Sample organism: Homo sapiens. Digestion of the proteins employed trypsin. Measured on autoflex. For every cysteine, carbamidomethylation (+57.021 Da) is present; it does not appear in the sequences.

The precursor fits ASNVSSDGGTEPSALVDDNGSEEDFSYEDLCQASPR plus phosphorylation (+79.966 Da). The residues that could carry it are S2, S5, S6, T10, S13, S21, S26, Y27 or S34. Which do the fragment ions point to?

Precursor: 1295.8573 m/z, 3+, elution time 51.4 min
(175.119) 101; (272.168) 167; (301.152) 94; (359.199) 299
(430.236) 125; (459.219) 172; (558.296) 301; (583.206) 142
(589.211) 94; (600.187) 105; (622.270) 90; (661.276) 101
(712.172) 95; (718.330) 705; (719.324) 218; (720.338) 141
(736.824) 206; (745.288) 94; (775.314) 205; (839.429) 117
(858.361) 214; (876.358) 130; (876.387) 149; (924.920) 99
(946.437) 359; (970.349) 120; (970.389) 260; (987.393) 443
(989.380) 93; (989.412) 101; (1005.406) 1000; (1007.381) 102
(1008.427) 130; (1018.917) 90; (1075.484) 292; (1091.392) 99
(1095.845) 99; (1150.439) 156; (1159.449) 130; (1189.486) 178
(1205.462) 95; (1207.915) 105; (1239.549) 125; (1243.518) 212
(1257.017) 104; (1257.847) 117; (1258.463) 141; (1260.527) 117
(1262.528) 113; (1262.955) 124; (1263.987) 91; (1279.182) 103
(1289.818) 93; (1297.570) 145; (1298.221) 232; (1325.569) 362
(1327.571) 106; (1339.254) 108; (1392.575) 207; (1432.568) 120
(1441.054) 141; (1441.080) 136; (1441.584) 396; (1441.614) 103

The site is S21, that is, ASNVSSDGGTEPSALVDDNGS(+79.97)EEDFSYEDLCQASPR. y12^2+ at 736.824 and y11 at 1325.569: consistent with S21, not with S26. For y12^2+ at 736.824 and y11 at 1325.569, S21 gives a match and placement on Y27 gives none. Placement on S21 fits b13 at 1189.486 and b14 at 1260.527; placement on S13 does not.

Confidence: 95%
Annotated peaks: 175.119 = y1, 272.168 = y2, 359.199 = y3, 430.236 = y4, 558.296 = y5, 718.330 = y6, 946.437 = y8, 1075.484 = y9, 1325.569 = y11, 736.824 = y12^2+, 1392.575 = y24^2+, 1441.080 = y25^2+, 459.219 = b5, 661.276 = b7, 775.314 = b9, 876.358 = b10, 1005.406 = b11, 1189.486 = b13, 1260.527 = b14, 1432.568 = y25-NH3^2+, 858.361 = b10-H2O, 987.393 = b11-H2O, 1243.518 = b14-NH3, 1441.584 = y25^2+ M+1